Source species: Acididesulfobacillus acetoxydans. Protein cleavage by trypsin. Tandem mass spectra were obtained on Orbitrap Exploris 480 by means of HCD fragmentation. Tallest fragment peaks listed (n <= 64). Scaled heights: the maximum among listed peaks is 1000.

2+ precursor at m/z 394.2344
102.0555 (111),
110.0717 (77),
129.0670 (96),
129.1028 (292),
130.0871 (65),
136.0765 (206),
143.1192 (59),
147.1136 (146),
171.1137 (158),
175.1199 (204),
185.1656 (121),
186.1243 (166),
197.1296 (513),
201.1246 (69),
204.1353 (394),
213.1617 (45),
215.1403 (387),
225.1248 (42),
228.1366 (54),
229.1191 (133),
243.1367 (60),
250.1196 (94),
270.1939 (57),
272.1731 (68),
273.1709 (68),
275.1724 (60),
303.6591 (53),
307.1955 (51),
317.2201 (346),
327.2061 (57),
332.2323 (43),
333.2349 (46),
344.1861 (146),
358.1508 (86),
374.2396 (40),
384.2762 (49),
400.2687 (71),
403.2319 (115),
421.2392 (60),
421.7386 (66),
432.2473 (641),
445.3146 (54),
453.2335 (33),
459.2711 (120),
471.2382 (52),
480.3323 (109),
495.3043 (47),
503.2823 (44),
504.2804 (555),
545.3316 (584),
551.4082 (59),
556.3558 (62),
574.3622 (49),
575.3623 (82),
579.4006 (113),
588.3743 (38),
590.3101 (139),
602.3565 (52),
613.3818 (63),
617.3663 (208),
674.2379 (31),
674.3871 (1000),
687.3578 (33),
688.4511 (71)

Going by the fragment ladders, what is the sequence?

Since the precursor at m/z 394.2344 has charge 2+, its neutral mass is 786.454 Da.

Beginning at water plus a proton (19.018), read the y ions from the C-terminus:
y1 147.1136: +128.0958 = K
y2 204.1353: +57.0217 = G
y3 317.2201: +113.0848 = L/I
y4 432.2473: +115.0272 = D
y5 545.3316: +113.0843 = L/I
Spacing between the final y ion and MH+: 242.13 = tentatively E + L/I, or K + N, order unknown

From these steps alone: [242.13 Da]LDLGK. Read L as L or I.

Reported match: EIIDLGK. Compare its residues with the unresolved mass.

EI weighs 242.127, for the gap of 242.13.
Calculated mass 786.449 Da; observed 786.454 Da.

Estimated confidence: almost certain
Assigned peaks: [(102.0555, "a1+"), (129.1028, "y1-H2O+"), (130.0871, "y1-NH3+"), (147.1136, "y1+"), (186.1243, "y2-H2O+"), (204.1353, "y2+"), (215.1403, "a2+"), (225.1248, "b2-H2O+"), (243.1367, "b2+"), (273.1709, "y5++"), (317.2201, "y3+"), (432.2473, "y4+"), (453.2335, "b4-H2O+"), (545.3316, "y5+")]
Likely also present: GYHLYVGGNGGVKPR/4 at m/z 394.21, with y1+ 175.1199, y2+ 272.1731, b3+ 358.1508, y3+ 400.2687, b4+ 471.2382, y5+ 556.3558, y6+ 613.3818